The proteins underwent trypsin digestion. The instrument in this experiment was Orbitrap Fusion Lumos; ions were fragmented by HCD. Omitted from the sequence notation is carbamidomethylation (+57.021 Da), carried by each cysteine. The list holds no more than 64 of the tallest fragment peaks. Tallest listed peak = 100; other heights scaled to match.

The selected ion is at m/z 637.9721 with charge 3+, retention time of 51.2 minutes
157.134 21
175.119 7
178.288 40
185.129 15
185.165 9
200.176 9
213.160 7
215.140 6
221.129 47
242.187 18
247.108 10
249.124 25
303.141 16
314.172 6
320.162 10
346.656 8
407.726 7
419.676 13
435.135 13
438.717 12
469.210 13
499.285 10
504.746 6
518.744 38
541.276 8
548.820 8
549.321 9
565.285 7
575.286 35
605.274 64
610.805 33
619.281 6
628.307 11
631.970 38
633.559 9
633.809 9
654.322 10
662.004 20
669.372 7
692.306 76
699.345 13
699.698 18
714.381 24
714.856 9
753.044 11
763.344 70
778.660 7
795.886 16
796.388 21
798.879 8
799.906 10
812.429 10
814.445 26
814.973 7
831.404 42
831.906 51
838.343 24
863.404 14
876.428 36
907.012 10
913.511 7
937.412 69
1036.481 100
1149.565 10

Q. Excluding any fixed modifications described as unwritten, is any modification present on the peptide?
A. Yes, this peptide carries oxidation on M4 and oxidation on M16.

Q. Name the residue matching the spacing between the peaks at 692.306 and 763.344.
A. That is a gap of 71.038, so it matches alanine (A) (residue mass 71.037).

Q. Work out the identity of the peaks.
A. 157.134 = internal IA-28, 175.119 = y1, 185.129 = internal IA, 185.165 = internal VI-28, 213.160 = internal VI, 303.141 = y5(2+), 314.172 = internal DVV, 346.656 = y6(2+), 419.676 = b7(2+), 438.717 = y8(2+), 469.210 = b8(2+), 518.744 = b9(2+), 541.276 = y5-64, 575.286 = b10(2+), 605.274 = y5, 610.805 = b11(2+), 628.307 = y6-64, 631.970 = parent-18(3+), 654.322 = b12(2+), 692.306 = y6, 699.345 = y7-64, 763.344 = y7, 795.886 = b15(2+), 796.388 = b15(2+) 13C, 812.429 = y8-64, 838.343 = b7, 876.428 = y8, 937.412 = b8, 1036.481 = b9, 1149.565 = b10

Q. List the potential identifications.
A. KGEM[Oxidation]NFDVVIASPDAM[Oxidation]R
Confidence: 0.99

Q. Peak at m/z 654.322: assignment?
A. The signal at m/z 654.322 corresponds to b12(2+), namely the first 12 residues (KGEMNFDVVIAS), charge 2+.

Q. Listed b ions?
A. b7, b8, b9, b10, b11, b12 and b15.

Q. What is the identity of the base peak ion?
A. m/z 1036.481 = b9; the first 9 residues (KGEMNFDVV), charge 1+.